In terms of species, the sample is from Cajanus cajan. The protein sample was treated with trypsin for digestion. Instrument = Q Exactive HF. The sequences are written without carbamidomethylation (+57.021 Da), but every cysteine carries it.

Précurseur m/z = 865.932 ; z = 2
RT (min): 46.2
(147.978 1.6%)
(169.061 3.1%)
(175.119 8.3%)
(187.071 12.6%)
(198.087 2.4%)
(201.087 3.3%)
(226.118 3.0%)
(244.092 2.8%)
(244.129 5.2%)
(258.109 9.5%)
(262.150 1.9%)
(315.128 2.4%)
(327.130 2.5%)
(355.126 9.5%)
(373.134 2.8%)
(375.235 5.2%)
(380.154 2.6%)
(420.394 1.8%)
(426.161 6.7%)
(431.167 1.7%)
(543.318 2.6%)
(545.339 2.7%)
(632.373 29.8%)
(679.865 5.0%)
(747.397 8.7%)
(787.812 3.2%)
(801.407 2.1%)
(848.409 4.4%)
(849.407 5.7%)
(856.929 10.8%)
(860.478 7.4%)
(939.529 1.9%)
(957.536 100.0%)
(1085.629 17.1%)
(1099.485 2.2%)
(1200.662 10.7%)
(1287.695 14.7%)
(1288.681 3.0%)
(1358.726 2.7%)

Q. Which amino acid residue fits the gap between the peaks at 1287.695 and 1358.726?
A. They sit 71.031 apart, and that matches alanine (A) (residue mass 71.037).

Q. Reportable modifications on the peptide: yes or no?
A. No reportable modification.

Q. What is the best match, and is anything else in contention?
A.
- EGGEASDKPIDSAVLSR (99%)

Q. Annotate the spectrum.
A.
y1 +R 175.12
y2 +S 262.15
y3 +L 375.24
y5 +AV 545.34
y6 +S 632.37
y7 +D 747.40
y8 +I 860.48
y9 +P 957.54
y10 +K 1085.63
y10(2+) 543.32
y11 +D 1200.66
y12 +S 1287.70
y13 +A 1358.73
y13(2+) 679.87
y16(2+) +GGE 801.41
b2 +EG 187.07
b3 +G 244.09
b4 +E 373.13
b11 1099.49
y9-18 939.53
b2-18 169.06
b4-18 355.13
b5-18 426.16
precursor-18(2+) 856.93
int. EA 201.09
int. DK 244.13
int. GEA 258.11
int. GGEA 315.13

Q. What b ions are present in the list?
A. b2, b3, b4 and b11.